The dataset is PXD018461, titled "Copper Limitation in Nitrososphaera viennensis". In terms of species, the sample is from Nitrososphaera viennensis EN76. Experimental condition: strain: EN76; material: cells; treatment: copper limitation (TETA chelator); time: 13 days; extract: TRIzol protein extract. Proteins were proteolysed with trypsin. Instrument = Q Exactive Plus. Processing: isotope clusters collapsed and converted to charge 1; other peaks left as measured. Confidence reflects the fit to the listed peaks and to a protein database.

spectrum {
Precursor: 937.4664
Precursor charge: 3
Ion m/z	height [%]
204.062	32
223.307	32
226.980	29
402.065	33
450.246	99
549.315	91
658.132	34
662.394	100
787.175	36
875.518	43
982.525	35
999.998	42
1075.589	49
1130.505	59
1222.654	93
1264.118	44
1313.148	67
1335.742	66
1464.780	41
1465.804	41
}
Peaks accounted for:
m/z 450.246: y4
m/z 549.315: y5
m/z 662.394: y6
m/z 875.518: y8
m/z 1075.589: y10
m/z 1222.654: y11
m/z 1335.742: y12
m/z 1464.780: y13
Match: SVVDNGDFFEVHELFAENVLVGFAR 0.90
Theoretical neutral mass: 2809.3711 Da
Mass error: +2.2 ppm
Explained intensity: 55%
Bond coverage: 8 of 24
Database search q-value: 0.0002
Source protein: Acetyl-CoA/ propionyl-CoA carboxylase, carboxyltransferase subunit (accB, A0A060HG54)
Species: Nitrososphaera viennensis
Precursor neutral mass: 2809.377 Da
Stretches of unproven order: S1-H12, A16-E17, N18-V19, G22-R25